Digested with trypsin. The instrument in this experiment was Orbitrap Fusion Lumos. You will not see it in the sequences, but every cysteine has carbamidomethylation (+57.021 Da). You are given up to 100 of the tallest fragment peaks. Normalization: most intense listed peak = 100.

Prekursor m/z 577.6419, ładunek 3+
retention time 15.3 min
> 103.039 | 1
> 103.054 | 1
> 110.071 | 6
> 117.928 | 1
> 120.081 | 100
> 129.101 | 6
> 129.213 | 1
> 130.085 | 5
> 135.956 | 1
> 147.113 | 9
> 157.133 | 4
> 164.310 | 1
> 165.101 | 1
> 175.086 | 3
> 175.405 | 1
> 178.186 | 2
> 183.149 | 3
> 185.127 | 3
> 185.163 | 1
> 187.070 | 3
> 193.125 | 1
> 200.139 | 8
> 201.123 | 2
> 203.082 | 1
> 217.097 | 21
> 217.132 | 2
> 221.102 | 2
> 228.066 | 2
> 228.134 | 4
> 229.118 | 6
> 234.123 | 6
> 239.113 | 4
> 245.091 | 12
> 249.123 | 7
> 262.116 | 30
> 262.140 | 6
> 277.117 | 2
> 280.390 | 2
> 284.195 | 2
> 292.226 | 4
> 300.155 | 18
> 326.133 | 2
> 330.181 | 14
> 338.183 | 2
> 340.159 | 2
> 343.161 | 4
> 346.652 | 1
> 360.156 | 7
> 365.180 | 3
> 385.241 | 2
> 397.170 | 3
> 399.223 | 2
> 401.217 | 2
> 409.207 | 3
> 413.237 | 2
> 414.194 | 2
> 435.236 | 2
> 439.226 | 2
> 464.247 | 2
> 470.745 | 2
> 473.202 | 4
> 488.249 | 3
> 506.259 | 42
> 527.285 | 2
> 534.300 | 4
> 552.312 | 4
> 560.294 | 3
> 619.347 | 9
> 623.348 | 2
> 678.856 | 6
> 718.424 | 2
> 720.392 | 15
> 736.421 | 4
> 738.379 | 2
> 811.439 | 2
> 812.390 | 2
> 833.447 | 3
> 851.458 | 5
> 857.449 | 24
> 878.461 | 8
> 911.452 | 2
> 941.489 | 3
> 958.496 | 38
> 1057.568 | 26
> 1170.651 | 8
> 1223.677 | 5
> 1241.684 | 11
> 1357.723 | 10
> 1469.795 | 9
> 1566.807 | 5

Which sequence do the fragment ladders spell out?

Precursor m/z = 577.6419, charge = 3+, neutral mass = 1729.904 Da.

The y-ion series, read from the C-terminus, with a start of 19.018 (water plus a proton):
y1 147.113: +128.095 = K
y2 262.140: +115.027 = D
y3 409.207: +147.067 = F
y4 506.259: +97.052 = P
y5 619.347: +113.088 = L/I
y6 720.392: +101.045 = T
y7 857.449: +137.057 = H
y8 958.496: +101.047 = T
y9 1057.568: +99.072 = V
y10 1170.651: +113.083 = L/I
y11 1241.684: +71.033 = A
Gap between the last y ion and the whole peptide (MH+): 489.23 = unidentified residues

Reading from the N-terminal end, the b series starts at a proton (1.007):
b2 262.116: +261.109 = a gap (could be F + N, in either order)
b ion 1469.795: +1207.679 = unidentified residues
What is left from the last b ion to MH+ less water: 243.11 = a gap (could be D + K, or G + W, in either order)

Across the two ladders, b 262.116 to the complement of y 1241.684: 228.12 = a gap (could be D + L/I, or E + V, in either order)

Sequence with mass gaps: <gap 261.109><gap 228.12>ALVTHTLPFDK. Leu and Ile weigh the same, so both are written L.

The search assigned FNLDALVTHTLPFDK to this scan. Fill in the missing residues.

Gap 261.109 -> FN (261.111)
Gap 228.12 -> LD (228.111)
Total: 1729.904 Da calculated, 1729.904 Da from the precursor.

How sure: 99%
Peak annotations:
imm(F): 120.081
y4: 506.259
y8: 958.496
b2: 262.116
y9: 1057.568
y7: 857.449
int(LDA): 300.155
y6: 720.392
b2-NH3: 245.091
y11: 1241.684
b13: 1469.795
y5: 619.347
y1: 147.113
int(NL-CO): 200.139
y10: 1170.651
int(PFD): 360.156
imm(H): 110.071
y2: 262.140
a2: 234.123
int(LD): 229.118
y12(2+): 678.856
y1-H2O: 129.101
y11-H2O: 1223.677
y1-NH3: 130.085
b14-H2O: 1566.807
int(NL): 228.134
int(AL-CO): 157.133
b4-NH3: 473.202
int(TH): 239.113
int(NLD): 343.161
int(DA): 187.070
int(AL): 185.127
y3: 409.207
y4-H2O: 488.249
int(THT): 340.159
int(LDAL): 413.237
y8-H2O(2+): 470.745
int(VT): 201.123
int(ALVT): 385.241
int(DALV): 399.223
int(VTH): 338.183
int(VTHT): 439.226
int(ALV): 284.195
int(TH-H2O): 221.102